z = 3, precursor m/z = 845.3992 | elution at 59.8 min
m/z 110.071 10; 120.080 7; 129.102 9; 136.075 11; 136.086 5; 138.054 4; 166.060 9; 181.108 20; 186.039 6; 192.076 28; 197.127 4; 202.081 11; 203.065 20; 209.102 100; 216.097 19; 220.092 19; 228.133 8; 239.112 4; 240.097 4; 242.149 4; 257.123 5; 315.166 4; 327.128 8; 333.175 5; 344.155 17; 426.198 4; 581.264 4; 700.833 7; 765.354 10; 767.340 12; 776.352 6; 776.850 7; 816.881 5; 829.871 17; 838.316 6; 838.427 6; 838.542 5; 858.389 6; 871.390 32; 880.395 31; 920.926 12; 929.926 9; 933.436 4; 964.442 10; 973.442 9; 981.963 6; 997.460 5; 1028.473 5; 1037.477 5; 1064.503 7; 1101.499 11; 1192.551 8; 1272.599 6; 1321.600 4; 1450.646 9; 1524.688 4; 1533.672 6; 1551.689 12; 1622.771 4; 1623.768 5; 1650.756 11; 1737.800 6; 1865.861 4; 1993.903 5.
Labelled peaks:
- 220.092: y2
- 333.175: y3
- 209.102: b2
- 1272.599: b10
- 700.833: b11 2+
- 765.354: b12 2+
- 829.871: b13 2+
- 880.395: b14 2+
- 929.926: b15 2+
- 973.442: b16 2+
- 1037.477: b17 2+
- 1101.499: b18 2+
- 202.081: y2-H2O
- 203.065: y2-NH3
- 315.166: y3-H2O
- 871.390: b14-H2O 2+
- 920.926: b15-H2O 2+
- 964.442: b16-H2O 2+
- 1028.473: b17-H2O 2+
- 181.108: a2
- 216.097: int. SQ
- 228.133: int. IN
- 242.149: int. LQ
- 257.123: int. QQ
- 344.155: int. SQQ
- 110.071: immonium H
- 120.080: immonium F
- 136.075: immonium Y
Shortlist:
  AHPEYEERFLQEETVSQQINS	99%
Chemical formula: C109H164N30O40
Intensity explained: 64%
Protein match: Olfactomedin-like protein 2B (OLFML2B, Q68BL8)
Taxon: Homo sapiens
Observed mass: 2533.176 Da

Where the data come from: Sample origin: Homo sapiens. Sample conditions: material: tumor tissue; clinical group: clear cell renal cell carcinoma; extract: HLA class II peptides (Tü39 and L243 immunoprecipitation). Measurement was carried out with no protease digestion. Spectra from LTQ Orbitrap, fragmentation method HCD.